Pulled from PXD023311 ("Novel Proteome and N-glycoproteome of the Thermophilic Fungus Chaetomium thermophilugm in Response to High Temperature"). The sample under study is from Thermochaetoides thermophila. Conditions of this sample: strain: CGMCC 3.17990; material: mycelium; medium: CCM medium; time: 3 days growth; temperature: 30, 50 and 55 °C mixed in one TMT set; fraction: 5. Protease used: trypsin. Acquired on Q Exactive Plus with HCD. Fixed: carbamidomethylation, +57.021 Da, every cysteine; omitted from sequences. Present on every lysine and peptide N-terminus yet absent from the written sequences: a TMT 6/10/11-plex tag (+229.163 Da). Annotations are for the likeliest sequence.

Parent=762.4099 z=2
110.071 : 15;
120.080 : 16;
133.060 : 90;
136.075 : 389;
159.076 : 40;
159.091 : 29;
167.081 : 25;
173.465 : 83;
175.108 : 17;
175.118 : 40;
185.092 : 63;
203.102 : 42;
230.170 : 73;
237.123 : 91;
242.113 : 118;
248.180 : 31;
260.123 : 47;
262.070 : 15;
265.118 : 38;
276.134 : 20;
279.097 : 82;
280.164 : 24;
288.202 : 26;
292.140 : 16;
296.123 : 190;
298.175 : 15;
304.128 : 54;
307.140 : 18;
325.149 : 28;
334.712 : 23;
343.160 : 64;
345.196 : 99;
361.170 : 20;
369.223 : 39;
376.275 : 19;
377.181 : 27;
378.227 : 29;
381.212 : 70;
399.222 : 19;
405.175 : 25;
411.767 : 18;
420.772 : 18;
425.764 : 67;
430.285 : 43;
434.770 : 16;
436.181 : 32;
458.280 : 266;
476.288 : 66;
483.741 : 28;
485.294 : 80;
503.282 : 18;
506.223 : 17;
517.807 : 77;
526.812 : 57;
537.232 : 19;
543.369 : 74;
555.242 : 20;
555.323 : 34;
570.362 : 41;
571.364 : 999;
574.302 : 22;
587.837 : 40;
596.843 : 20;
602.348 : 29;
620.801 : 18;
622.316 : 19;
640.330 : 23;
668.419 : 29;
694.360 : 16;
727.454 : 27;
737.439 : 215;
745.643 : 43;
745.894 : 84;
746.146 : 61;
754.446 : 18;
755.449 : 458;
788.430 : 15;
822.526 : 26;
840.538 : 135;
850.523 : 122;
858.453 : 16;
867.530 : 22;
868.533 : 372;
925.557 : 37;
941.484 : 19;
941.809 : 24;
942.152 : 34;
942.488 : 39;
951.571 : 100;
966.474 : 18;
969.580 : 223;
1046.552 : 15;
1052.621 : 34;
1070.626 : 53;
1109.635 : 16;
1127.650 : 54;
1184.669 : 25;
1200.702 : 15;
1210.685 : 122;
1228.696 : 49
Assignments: 133.060 [y1+], 136.075 [imm Y], 159.076 [internal-TG], 167.081 [internal-PS-H2O], 175.108 [internal-TT-CO], 185.092 [internal-PS], 203.102 [internal-TT], 230.170 [whole tag], 237.123 [internal-TY-CO], 242.113 [internal-TTG-H2O], 260.123 [internal-TTG], 265.118 [internal-TY], 279.097 [y2-NH3+], 280.164 [internal-LPS-H2O], 296.123 [y2+], 298.175 [internal-LPS], 345.196 [b1+], 361.170 [internal-TTGT], 399.222 [internal-PSIT], 430.285 [a2+], 436.181 [y4-H2O+], 458.280 [b2+], 537.232 [y5-H2O+], 543.369 [a3+], 555.242 [y5+], 571.364 [b3+], 668.419 [b4+], 727.454 [a5+], 737.439 [b5-H2O+], 755.449 [b5+], 840.538 [a6+], 850.523 [b6-H2O+], 868.533 [b6+], 951.571 [b7-H2O+], 969.580 [b7+], 1052.621 [b8-H2O+], 1070.626 [b8+], 1109.635 [b9-H2O+], 1127.650 [b9+], 1200.702 [a10+], 1210.685 [b10-H2O+], 1228.696 [b10+]
Proposed peptide: DLLPSITTGTYN
Probability: 0.99
Elemental formula: C65[13C]4H111N14[15N]O23; Monoisotopic mass: 1522.8082 Da; Explained intensity: 72%; Backbone bonds with an ion: 11 of 11; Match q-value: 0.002; Cleavage: one end was not made by the enzyme